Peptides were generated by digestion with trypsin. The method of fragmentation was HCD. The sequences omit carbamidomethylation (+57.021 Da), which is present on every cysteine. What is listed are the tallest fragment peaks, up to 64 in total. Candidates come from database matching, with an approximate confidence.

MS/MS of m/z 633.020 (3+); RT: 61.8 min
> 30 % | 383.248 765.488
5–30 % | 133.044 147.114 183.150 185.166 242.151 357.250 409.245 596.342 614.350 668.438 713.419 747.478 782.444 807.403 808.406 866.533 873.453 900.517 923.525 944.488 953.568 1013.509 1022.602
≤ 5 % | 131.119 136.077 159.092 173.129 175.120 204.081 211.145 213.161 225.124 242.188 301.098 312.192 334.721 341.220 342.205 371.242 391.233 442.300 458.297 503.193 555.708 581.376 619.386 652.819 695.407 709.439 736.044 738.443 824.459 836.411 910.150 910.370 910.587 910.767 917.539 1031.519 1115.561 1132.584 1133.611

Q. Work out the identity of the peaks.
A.
147.11	y1 +K
357.25	y3 +PI
458.30	y4 +T
668.44	y6 +PL
334.72	y6^2
765.49	y7 +P
383.25	y7^2
866.53	y8 +T
953.57	y9 +S
242.19	b2 +KL
442.30	b4 +TV
614.35	b6 +N[Deamidated]G
713.42	b7 +V
873.45	b8 +C
944.49	b9 +A
1031.52	b10 +S
747.48	y7-H2O
596.34	b6-H2O
695.41	b7-H2O
1013.51	b10-H2O
183.15	int. PL-CO
211.15	int. PL
312.19	int. PLT
409.25	int. TPPL
619.39	int. PPLTPI
133.04	immonium C(cam)

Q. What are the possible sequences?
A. KLTVN[Deamidated]GVCASTPPLTPIK
Est. probability: 99%

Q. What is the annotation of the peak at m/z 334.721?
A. m/z 334.721: y6^2, the last 6 residues (PLTPIK), charge 2+.

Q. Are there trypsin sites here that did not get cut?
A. 1 missed: after K1.

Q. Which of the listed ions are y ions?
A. y1, y3, y4, y6, y7, y8 and y9.